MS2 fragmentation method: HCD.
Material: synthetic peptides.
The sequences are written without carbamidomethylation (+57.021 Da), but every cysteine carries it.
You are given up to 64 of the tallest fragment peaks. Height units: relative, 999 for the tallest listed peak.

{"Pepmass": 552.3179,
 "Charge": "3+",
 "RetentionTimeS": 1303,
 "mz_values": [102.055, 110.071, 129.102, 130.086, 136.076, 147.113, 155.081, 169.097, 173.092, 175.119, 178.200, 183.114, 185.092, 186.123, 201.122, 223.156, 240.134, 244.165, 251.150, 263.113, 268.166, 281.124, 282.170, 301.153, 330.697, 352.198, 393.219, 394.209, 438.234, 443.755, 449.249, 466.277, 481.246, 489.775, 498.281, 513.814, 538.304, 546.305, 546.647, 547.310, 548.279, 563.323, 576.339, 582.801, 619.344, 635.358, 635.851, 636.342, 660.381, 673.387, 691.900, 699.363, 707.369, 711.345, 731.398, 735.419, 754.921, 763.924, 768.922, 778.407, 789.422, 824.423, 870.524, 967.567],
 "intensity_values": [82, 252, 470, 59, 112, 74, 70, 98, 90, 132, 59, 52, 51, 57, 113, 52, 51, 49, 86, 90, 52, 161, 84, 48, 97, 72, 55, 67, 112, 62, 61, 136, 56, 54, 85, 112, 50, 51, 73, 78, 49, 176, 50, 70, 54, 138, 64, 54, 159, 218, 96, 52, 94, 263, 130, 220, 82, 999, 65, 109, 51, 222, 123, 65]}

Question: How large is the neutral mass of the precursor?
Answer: 1653.932 Da; that is (m/z − 1.00728) times 3.

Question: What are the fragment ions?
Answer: {"y1+ +R": 175.119, "y4+ +PPP": 466.277, "y5+ +P": 563.323, "y5++": 282.170, "y6+ +P": 660.381, "y6++": 330.697, "y8+ +PL": 870.524, "y9++ +R": 513.814, "y11++ +QD": 635.358, "y12++ +I": 691.900, "y13++ +S": 735.419, "y14++ +G": 763.924, "b2+ +KG": 186.123, "b7++": 393.219, "b9++ +PL": 498.281, "y3-NH3+": 352.198, "y4-NH3+": 449.249, "y14-H2O++": 754.921, "b2-NH3+": 169.097, "b9-NH3++": 489.775, "b10-NH3++": 538.304, "parent-H2O+++": 546.305, "parent-NH3+++": 546.647, "SI-H2O internal": 183.114, "SI internal": 201.122}

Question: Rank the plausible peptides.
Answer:
#1 KGSIQDRPLPPPPPR: 0.99

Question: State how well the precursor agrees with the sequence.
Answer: Calc. m/z 552.3178, error +0.2 ppm.